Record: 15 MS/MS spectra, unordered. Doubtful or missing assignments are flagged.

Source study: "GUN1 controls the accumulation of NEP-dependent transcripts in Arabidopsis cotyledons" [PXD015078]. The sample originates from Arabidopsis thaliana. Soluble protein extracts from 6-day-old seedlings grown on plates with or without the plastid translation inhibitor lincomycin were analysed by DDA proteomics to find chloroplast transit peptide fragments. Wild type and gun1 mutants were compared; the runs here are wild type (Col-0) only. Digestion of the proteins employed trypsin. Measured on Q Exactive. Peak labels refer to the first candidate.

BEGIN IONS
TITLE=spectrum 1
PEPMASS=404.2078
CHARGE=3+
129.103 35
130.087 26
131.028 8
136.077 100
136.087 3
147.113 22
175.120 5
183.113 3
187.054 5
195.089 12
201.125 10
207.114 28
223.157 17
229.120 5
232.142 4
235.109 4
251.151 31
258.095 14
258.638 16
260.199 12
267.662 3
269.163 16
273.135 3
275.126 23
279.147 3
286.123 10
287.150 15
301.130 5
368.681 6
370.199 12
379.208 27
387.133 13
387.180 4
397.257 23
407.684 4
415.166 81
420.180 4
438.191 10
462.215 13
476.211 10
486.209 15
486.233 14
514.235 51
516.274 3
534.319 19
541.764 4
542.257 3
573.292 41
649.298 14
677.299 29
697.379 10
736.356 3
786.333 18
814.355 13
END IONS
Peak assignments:
y1 +K	147.113
y2 +L	260.199
y3 +H	397.257
y4 +H	534.319
y4++	267.662
y5 +Y	697.379
b4	415.166
b5 +V	514.235
b6 +Y	677.299
b7 +H	814.355
b7++	407.684
b8++ +H	476.211
y1-H2O	129.103
y1-NH3	130.087
b2-H2O	187.054
b3-H2O	286.123
int. HL-CO	223.157
int. HL	251.151
int. YH-CO	273.135
int. HH	275.126
int. YH	301.130
int. YHH	438.191
immonium Y	136.077
Matches:
1. M[Oxidation]GVE[Dehydrated]VYHHLK, 0.45

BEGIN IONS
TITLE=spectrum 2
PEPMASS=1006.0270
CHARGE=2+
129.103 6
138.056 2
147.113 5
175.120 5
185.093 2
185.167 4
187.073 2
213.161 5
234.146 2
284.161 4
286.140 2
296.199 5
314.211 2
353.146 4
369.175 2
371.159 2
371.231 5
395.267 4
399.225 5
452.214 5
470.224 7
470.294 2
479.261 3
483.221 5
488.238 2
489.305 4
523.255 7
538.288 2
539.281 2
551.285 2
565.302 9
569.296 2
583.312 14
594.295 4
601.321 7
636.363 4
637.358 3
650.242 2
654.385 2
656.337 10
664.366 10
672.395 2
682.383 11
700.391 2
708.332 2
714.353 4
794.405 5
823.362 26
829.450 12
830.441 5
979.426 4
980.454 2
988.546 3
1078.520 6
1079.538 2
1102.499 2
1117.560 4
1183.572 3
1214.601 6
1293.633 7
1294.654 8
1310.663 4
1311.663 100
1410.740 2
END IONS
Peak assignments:
y1 +K	147.113
y2 +S	234.146
y5 +GVV	489.305
y8 +PQN[Deamidated]	829.450
y11 +SSN	1117.560
y12 +P	1214.601
y13 +P	1311.663
y13++	656.337
y14 +V	1410.740
b2 +LV	213.161
b4 +GE	399.225
b6 +TT	601.321
b7 +V	700.391
y1-H2O	129.103
y13-H2O	1293.633
b6-H2O	583.312
b7-H2O	682.383
a2	185.167
a4	371.231
a7	672.395
int. PS	185.093
int. GE	187.073
int. VGE	286.140
int. PPSSN	483.221
Matches:
1. LVGETTVPPSSNPQN[Deamidated]GVVSK, 0.98

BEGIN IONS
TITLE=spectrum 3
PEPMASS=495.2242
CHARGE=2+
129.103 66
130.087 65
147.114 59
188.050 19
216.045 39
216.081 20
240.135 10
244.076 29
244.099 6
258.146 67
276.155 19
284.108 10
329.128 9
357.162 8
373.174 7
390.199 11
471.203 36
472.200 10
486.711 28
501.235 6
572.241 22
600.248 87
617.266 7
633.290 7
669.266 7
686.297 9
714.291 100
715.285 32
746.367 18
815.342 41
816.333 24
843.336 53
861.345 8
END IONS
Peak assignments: none made
Matches: unknown

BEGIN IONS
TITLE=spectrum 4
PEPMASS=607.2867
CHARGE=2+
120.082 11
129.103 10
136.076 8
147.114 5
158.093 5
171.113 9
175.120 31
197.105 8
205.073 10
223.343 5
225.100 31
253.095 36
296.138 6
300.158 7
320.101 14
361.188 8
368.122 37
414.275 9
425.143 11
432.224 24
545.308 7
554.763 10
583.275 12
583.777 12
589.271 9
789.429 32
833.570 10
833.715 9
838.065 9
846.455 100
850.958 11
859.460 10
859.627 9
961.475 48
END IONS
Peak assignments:
y1 +R	175.120
y3 +GE	361.188
y4 +A	432.224
y5 +I	545.308
y7 +PF	789.429
y8 +G	846.455
y9 +D	961.475
b2 +[Formyl]-SH	253.095
b3 +D	368.122
b4 +G	425.143
y1-NH3	158.093
a2	225.100
immonium F	120.082
Matches:
1. [Formyl]-SHDGPFIAGER, 0.50
2. S[Formyl]HDGPFIAGER, 0.40

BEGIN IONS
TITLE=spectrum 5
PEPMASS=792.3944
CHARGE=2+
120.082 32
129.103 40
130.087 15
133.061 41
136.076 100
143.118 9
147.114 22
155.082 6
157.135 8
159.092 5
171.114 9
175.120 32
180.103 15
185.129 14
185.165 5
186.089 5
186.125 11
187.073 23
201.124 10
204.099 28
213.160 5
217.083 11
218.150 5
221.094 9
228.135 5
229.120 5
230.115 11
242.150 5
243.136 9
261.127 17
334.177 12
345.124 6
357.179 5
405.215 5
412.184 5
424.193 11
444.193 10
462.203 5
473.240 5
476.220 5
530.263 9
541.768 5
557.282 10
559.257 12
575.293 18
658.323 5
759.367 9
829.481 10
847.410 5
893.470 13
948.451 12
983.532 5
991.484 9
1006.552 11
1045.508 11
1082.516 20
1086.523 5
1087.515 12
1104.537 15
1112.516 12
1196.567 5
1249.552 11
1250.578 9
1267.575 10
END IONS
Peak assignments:
y1 +N	133.061
y2 +A	204.099
b2 +IS	201.124
b5 +M[Oxidation]AG	476.220
b6 +V	575.293
b10	948.451
b12 +VG	1104.537
y2-H2O	186.089
y2-NH3	187.073
y10-H2O	991.484
b6-H2O	557.282
b7-H2O	658.323
b8-H2O	759.367
b12-H2O	1086.523
b12-NH3	1087.515
b13-NH3	1250.578
int. AGV	228.135
int. GYL	334.177
int. GYLA	405.215
immonium Y	136.076
Matches:
1. ISM[Oxidation]AGVTTGNVGYLAN, 0.99
Peptide ends: one end was not made by the enzyme

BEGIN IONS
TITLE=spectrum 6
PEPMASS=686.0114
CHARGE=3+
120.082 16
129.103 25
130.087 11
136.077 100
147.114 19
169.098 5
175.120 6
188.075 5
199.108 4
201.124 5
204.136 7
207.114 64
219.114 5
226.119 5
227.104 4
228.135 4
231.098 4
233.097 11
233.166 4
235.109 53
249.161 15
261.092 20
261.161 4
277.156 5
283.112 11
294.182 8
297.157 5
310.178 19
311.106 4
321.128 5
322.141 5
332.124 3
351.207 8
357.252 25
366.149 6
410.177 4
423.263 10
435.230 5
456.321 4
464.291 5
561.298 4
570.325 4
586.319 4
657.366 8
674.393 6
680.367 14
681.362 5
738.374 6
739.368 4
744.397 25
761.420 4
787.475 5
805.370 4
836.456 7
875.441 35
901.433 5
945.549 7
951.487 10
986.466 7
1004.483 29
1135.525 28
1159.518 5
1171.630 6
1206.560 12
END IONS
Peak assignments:
y1 +K	147.114
y2 +G	204.136
y3 +F	351.207
y4 +L	464.291
y6 +TD	680.367
y8 +GV	836.456
y9 +D	951.487
b2 +LY	277.156
y1-H2O	129.103
y1-NH3	130.087
y7-H2O	761.420
a2	249.161
int. PAG	226.119
int. PAGA	297.157
immonium F	120.082
immonium Y	136.077
Matches:
1. LYPAGATTNSQDGVTDLFGK with an M+1 precursor, 0.90
Protein: Dihydroorotase, mitochondrial (PYR4, O04904); Position in protein: 131-150; Species: Arabidopsis thaliana

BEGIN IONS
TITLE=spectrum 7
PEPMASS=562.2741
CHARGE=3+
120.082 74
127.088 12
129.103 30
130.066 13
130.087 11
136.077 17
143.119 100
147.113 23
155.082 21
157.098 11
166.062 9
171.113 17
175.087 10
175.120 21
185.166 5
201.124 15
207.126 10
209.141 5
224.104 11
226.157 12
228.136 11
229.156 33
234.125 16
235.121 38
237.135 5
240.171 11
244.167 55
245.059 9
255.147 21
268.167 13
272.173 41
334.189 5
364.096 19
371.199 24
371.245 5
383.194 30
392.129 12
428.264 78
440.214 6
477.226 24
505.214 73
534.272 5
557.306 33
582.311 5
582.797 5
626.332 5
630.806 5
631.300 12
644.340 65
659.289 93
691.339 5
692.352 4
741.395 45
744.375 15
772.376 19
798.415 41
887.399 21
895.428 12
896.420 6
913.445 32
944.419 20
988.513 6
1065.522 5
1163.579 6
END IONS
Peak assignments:
y1 +R	175.120
y2 +P	272.173
y3 +V	371.245
y4 +G	428.264
y5 +E	557.306
y6 +S	644.340
y7 +P	741.395
y7++	371.199
y8 +G	798.415
y9 +D	913.445
b2 +M[Oxidation]D[Dehydrated]	245.059
b3 +F	392.129
b4 +I	505.214
b6 +PG	659.289
b7 +I	772.376
b8 +D	887.399
b9 +G	944.419
y2-NH3	255.147
y6-H2O	626.332
y9-H2O	895.428
y9-NH3	896.420
y12-NH3	1163.579
a7	744.375
int. PG-CO	127.088
int. GV-CO	129.103
int. GI-CO	143.119
int. PG	155.082
int. GV	157.098
int. GI	171.113
int. IPG	268.167
int. PGID	383.194
int. PGIDG	440.214
immonium F	120.082
Matches:
1. M[Oxidation]D[Dehydrated]FIPGIDGPSEGVPR, 0.90

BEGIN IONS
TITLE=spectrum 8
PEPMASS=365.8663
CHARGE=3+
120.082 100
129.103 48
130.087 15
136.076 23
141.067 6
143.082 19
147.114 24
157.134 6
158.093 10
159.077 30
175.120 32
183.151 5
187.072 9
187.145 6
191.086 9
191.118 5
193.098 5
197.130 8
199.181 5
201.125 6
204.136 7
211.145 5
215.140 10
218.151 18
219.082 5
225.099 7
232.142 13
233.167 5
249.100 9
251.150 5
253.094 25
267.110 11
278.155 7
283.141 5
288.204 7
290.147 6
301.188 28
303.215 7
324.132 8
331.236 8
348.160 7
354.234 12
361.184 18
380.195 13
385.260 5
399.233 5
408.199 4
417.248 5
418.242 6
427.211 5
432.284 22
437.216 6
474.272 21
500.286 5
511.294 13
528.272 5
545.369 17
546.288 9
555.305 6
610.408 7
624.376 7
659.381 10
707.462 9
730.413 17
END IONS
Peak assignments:
y1 +R	175.120
y2 +I	288.204
y3 +T[Formyl]	417.248
y4 +E	546.288
y5 +L	659.381
y6 +A	730.413
b4	437.216
y1-NH3	158.093
y3-H2O	399.233
a2	201.125
Matches:
1. IDHALET[Formyl]IR, 0.40

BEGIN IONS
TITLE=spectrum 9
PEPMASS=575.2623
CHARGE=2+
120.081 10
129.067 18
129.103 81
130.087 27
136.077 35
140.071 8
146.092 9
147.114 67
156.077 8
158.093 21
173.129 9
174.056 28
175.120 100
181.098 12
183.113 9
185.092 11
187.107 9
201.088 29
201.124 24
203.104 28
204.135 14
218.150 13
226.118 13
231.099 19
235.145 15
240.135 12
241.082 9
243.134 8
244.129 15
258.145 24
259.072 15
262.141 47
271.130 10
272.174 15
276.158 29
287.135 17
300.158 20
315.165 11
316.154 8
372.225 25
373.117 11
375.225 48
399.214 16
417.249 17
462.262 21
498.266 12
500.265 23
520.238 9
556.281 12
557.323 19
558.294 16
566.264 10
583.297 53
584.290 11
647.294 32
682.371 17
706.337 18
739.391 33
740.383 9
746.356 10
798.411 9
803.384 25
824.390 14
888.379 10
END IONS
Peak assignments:
y1 +R	175.120
y3 +SH	399.214
y4 +T	500.265
y5 +M[Oxidation]	647.294
y6 +V	746.356
y7 +G	803.384
b2 +AG	129.067
y1-NH3	158.093
y5-CH4SO	583.297
y6-CH4SO	682.371
y7-CH4SO	739.391
parent-H2O++	566.264
Matches:
1. AGW[Dioxidation]GVM[Oxidation]TSHR, 0.90

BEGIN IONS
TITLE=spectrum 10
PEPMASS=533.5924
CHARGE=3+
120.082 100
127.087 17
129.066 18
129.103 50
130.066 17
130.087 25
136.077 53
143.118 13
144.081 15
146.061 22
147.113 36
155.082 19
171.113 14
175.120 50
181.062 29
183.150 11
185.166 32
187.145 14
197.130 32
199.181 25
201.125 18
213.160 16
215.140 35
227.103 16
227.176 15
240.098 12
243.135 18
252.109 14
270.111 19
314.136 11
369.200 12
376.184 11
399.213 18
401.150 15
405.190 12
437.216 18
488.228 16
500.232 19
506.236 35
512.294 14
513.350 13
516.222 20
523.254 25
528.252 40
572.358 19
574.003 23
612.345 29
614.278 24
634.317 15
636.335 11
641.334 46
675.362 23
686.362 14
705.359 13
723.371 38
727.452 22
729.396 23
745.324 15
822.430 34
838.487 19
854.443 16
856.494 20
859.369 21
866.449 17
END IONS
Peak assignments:
y1 +R	175.120
y3 +HG	369.200
y4 +M	500.232
y5 +N	614.278
y6 +M	745.324
y7 +N	859.369
b5	528.252
b6 +L	641.334
b8 +VN	854.443
b2-CH4SO	197.130
Matches:
1. M[Oxidation]LD[Dehydrated]AVLVNMNMHGR, 0.85

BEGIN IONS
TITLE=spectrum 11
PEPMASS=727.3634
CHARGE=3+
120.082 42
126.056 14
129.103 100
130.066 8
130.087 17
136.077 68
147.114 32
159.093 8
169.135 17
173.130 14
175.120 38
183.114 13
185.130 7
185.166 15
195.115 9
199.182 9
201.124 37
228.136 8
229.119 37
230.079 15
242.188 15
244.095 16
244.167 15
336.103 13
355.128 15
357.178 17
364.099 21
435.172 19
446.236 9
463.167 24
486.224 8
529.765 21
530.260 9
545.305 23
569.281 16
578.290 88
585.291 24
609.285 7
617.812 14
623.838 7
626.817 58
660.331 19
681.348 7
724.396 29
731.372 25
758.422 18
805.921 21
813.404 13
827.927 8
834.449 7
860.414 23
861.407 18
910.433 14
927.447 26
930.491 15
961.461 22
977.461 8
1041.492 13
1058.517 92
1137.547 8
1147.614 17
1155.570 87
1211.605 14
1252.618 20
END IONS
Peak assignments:
y1 +R	175.120
y4 +EAA	446.236
y5 +V	545.305
y6 +D	660.331
y7 +A	731.372
y8 +E	860.414
y9 +T	961.461
y10 +P	1058.517
y10++	529.765
y11 +P	1155.570
y11++	578.290
y12 +P	1252.618
y12++	626.817
b2 +VE	229.119
b3 +Q	357.178
b5 +DL	585.291
b7 +ID	813.404
b8 +N	927.447
y10-NH3	1041.492
y11-H2O	1137.547
y11-H2O++	569.281
y12-H2O++	617.812
b6-NH3	681.348
a2	201.124
int. PP	195.115
int. DN	230.079
int. QD	244.095
int. EQDL	486.224
Matches:
1. VEQDLIDNPPPTEADVEAAR with an M+1 precursor, 0.99

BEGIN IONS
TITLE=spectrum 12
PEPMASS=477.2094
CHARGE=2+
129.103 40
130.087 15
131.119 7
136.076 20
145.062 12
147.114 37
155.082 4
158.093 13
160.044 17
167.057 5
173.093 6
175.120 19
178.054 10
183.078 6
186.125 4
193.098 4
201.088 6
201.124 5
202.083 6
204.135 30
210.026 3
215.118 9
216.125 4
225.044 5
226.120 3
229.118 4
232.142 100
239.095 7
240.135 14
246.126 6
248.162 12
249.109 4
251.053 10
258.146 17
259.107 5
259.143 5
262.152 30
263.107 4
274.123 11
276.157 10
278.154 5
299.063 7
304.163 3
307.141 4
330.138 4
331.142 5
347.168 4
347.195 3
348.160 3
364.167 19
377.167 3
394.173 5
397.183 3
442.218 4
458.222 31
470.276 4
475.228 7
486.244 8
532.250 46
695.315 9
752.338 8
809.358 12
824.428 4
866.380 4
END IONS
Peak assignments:
y1 +R	175.120
y4 +GS[Formyl]Q	475.228
y5 +G	532.250
y6 +Y	695.315
y6++	348.160
y7 +G	752.338
y8 +G	809.358
y9 +G	866.380
b2 +SG	145.062
b3 +G	202.083
b4 +G	259.107
y1-NH3	158.093
immonium Y	136.076
Matches:
1. SGGGYGGS[Formyl]QR, 0.85

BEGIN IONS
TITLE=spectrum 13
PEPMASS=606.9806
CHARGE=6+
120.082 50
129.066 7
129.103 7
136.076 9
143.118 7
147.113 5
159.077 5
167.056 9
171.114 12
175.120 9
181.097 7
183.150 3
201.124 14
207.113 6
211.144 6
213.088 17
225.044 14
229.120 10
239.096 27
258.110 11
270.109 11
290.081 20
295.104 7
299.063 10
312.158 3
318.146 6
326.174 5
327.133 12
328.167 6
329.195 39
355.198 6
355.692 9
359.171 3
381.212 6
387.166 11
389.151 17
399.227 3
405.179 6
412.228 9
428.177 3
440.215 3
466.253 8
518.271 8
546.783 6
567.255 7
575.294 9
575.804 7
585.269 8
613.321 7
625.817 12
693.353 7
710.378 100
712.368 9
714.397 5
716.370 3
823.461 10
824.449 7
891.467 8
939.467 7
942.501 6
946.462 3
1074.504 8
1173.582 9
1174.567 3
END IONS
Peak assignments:
y1 +R	175.120
y3 +PG	329.195
y4 +H	466.253
y5 +F	613.321
y6 +P	710.378
y6++	355.692
y7 +I	823.461
y7++	412.228
y9++ +PD	518.271
y10++ +G	546.783
y11++ +G	575.294
y12++ +T	625.817
b2 +EQ	258.110
b3 +F	405.179
b6 +PTI	716.370
y6-NH3	693.353
b3-H2O	387.166
b5-H2O	585.269
int. AG	129.066
int. VA-CO	143.118
int. TG	159.077
int. VA	171.114
int. IP-CO	183.150
int. IS	201.124
int. IP	211.144
int. PD	213.088
int. VE	229.120
int. GPD	270.109
int. PDI	326.174
int. GGPD	327.133
int. PTIS	399.227
immonium F	120.082
Matches:
1. EQFPTISFADFHQLAGVVAVEVTGGPDIPFHPGR with an M+1 precursor, 0.90

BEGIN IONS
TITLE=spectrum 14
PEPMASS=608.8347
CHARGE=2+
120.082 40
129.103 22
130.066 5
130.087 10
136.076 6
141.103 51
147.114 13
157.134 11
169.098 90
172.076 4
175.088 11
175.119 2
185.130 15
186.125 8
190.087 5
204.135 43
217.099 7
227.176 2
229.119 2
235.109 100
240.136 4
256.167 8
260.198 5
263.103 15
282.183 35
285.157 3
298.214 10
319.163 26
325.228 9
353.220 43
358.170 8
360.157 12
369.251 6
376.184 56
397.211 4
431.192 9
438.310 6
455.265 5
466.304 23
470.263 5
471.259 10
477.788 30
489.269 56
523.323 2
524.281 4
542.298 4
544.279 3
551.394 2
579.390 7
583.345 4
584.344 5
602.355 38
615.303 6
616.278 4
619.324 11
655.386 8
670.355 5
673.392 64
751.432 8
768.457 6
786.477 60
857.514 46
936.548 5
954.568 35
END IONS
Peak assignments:
y1 +K	147.114
y2 +G	204.135
y3 +N[Deamidated]	319.163
y4 +G	376.184
y5 +L	489.269
y6 +I	602.355
y7 +A	673.392
y8 +L	786.477
y9 +A	857.514
y10 +P	954.568
y10++	477.788
b2 +DF	263.103
b3 +P	360.157
b4 +A	431.192
b5 +L	544.279
y1-H2O	129.103
y1-NH3	130.087
y2-H2O	186.125
a2	235.109
int. PA-CO	141.103
int. AL-CO	157.134
int. PA	169.098
int. AL	185.130
int. IL	227.176
int. ALA	256.167
int. PAL	282.183
int. LAI	298.214
int. PALA	353.220
int. ALAI	369.251
int. PALAI	466.304
int. PALAIL	579.390
immonium F	120.082
Matches:
1. DFPALAILGN[Deamidated]GK, 0.99

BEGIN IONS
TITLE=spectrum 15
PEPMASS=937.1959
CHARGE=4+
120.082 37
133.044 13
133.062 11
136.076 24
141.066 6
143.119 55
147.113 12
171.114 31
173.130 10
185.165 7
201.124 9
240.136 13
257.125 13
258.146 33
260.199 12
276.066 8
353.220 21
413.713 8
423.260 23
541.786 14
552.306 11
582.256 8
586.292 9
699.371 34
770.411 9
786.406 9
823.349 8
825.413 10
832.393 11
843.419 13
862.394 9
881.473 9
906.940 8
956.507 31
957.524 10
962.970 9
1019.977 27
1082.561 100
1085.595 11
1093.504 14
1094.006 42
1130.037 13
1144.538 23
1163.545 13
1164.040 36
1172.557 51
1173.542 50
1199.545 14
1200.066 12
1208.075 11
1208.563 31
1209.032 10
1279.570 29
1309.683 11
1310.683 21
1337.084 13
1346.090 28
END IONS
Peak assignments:
y1 +K	147.113
y2 +I	260.199
y3 +Y	423.260
y4 +E	552.306
y5 +F	699.371
y6 +A	770.411
y9 +PSQ	1082.561
y9++	541.786
y12 +GGL	1309.683
y15++ +GC[Carbamidomethyl]H	832.393
y17++ +NF	962.970
y18++ +N	1019.977
y19++ +F	1093.504
y21++ +GT	1172.557
y22++ +A	1208.075
b2 +GI	171.114
b3 +S	258.146
b8	843.419
b9 +L	956.507
y21-H2O++	1163.545
y21-NH3++	1164.040
y22-NH3++	1199.545
y23-NH3++	1279.570
y24-NH3++	1337.084
b3-H2O	240.136
b4-H2O	353.220
b8-H2O	825.413
a2	143.119
int. IS-CO	173.130
int. IS	201.124
int. QQ	257.125
int. DC[Carbamidomethyl]	276.066
immonium F	120.082
immonium C(cam)	133.044
immonium Y	136.076
y19++ 13C	1094.006
y12 13C	1310.683
Matches:
1. GISLSEQQLVDC[Carbamidomethyl]AGTFNNFGC[Carbamidomethyl]HGGLPSQAFEYIK with an M+1 precursor, 0.85
2. GISLSEQQLVDC[Carbamidomethyl]AGTFN[Deamidated]NFGC[Carbamidomethyl]HGGLPSQAFEYIK, 0.10